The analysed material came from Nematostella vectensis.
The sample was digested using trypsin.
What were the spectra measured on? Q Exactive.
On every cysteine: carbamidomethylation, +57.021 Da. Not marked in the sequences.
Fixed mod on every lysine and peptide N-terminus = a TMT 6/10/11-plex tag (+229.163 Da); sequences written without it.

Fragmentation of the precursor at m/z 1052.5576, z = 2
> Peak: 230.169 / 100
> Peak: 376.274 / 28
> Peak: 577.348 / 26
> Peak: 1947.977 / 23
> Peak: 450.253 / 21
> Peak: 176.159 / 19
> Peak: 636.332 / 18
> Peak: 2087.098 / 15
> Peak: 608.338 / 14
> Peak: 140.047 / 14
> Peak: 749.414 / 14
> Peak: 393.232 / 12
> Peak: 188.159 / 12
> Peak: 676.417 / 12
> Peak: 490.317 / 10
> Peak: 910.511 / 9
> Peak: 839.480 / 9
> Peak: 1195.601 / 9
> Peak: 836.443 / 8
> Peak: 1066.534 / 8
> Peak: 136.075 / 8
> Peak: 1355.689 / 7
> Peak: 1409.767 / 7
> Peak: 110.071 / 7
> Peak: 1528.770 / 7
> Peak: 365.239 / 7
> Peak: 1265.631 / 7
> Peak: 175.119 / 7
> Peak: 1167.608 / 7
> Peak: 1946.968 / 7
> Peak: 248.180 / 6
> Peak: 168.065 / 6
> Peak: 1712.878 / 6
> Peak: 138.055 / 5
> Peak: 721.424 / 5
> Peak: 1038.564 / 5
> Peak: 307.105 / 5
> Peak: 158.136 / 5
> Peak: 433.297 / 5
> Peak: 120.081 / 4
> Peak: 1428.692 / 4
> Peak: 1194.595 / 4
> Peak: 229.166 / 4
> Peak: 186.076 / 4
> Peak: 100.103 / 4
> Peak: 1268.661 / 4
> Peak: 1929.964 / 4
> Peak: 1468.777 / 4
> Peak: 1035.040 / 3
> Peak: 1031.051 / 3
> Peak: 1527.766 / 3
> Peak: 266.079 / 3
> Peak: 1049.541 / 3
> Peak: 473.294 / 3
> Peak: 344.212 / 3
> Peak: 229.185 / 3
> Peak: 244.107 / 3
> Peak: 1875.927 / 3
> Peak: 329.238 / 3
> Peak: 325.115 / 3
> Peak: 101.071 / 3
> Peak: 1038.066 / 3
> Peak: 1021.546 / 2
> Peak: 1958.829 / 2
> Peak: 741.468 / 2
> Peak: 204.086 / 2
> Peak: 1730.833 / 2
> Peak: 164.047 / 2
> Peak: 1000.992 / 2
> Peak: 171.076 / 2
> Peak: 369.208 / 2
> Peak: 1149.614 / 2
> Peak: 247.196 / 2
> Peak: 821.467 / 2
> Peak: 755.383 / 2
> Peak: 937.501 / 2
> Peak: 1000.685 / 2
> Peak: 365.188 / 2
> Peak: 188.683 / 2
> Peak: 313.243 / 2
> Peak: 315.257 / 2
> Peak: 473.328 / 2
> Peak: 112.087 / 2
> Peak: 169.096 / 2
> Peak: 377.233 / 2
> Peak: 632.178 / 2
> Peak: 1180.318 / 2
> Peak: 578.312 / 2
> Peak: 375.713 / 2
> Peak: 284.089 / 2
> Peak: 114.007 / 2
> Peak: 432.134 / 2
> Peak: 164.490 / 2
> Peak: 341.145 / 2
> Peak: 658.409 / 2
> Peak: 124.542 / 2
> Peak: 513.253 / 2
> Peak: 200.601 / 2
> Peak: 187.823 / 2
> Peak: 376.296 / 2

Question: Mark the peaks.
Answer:
376.274,y1 +K
490.317,y2 +N
577.348,y3 +S
676.417,y4 +V
839.480,y5 +Y
910.511,y6 +A
1038.564,y7 +Q
1167.608,y8 +E
1268.661,y9 +T
1355.689,y10 +S
1468.777,y11 +L
393.232,b1 +Y
450.253,b2 +G
636.332,b3 +W
749.414,b4 +L
836.443,b5 +S
937.501,b6 +T
1066.534,b7 +E
1194.595,b8 +Q
1265.631,b9 +A
1428.692,b10 +Y
1527.766,b11 +V
473.294,y2-NH3
658.409,y4-H2O
821.467,y5-H2O
1021.546,y7-NH3
1149.614,y8-H2O
365.239,a1
608.338,a3
721.424,a4
244.107,internal-GW
101.071,immonium Q
136.075,immonium Y
230.169,tag ion

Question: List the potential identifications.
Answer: {"YGWLSTEQAYVSNK": "99%"}

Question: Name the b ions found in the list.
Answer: b1, b2, b3, b4, b5, b6, b7, b8, b9, b10 and b11.